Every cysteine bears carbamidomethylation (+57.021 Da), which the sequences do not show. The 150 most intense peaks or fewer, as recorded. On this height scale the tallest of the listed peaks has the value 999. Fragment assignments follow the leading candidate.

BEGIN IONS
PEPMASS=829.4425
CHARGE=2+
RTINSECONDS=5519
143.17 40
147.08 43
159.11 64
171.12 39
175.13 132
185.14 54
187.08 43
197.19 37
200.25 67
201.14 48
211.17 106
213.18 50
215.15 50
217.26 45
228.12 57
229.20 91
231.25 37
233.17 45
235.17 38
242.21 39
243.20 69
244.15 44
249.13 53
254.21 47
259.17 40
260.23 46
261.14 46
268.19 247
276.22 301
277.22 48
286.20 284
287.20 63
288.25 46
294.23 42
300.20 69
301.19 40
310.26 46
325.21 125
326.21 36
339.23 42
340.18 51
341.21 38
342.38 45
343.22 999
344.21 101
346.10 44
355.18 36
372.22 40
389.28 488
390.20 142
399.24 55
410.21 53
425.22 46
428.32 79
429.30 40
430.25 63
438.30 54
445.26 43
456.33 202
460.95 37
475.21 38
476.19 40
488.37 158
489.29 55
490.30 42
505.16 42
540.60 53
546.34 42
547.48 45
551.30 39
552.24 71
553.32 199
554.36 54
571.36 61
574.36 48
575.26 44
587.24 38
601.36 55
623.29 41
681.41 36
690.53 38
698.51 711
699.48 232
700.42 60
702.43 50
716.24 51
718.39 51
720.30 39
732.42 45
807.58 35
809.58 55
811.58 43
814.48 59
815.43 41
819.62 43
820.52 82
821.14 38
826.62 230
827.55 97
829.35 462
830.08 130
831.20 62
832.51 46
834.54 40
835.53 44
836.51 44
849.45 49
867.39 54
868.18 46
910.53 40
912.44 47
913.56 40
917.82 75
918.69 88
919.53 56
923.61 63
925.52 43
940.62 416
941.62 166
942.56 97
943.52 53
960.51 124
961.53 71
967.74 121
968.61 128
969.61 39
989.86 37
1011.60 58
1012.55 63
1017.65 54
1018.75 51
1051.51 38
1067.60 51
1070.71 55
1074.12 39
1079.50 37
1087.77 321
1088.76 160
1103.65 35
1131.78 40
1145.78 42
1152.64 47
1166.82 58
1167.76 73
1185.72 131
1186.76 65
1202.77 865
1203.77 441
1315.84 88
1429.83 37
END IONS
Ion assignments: 175.13: y1 +R, 276.22: y2 +T, 389.28: y3 +I, 488.37: y4 +V, 601.36: y5 +L, 698.51: y6 +P, 826.62: y7 +Q, 940.62: y8 +N, 1087.77: y9 +F, 1202.77: y10 +D, 1315.84: y11 +I, 1429.83: y13 +GG, 229.20: b2 +[+27.9949]-LS, 286.20: b3 +G, 343.22: b4 +G, 456.33: b5 +I, 571.36: b6 +D, 718.39: b7 +F, 832.51: b8 +N, 960.51: b9 +Q, 259.17: y2-NH3, 809.58: y7-NH3, 923.61: y8-NH3, 1185.72: y10-NH3, 211.17: b2-H2O, 268.19: b3-H2O, 325.21: b4-H2O, 438.30: b5-H2O, 553.32: b6-H2O, 814.48: b8-H2O, 1152.64: b11-H2O, 428.32: a5, 820.52: precursor-H2O++, 390.20: y3 iso1, 489.29: y4 iso1, 554.36: b6-H2O iso1, 699.48: y6 iso1, 827.55: y7 iso1, 941.62: y8 iso1, 961.53: b9 iso1, 1088.76: y9 iso1, 1186.76: y10-NH3 iso1, 1203.77: y10 iso1
Leading candidate: [+27.9949]-LSGGIDFNQPLVITR
Est. probability: 50%
Lower-ranked matches: LS[+27.9949]GGIDFNQPLVITR (30%)
The peaks do not settle the modification site.

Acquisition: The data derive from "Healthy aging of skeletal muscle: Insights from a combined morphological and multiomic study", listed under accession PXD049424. Organism(s): Homo sapiens. Sample conditions: material: skeletal muscle biopsy; clinical group: healthy (no neuromuscular disorder); extract: whole tissue protein lysate, tryptic digest. The protease here was trypsin. Measured on Orbitrap Fusion Lumos (HCD). Low-resolution MS/MS; allow 0.5 m/z on fragment masses.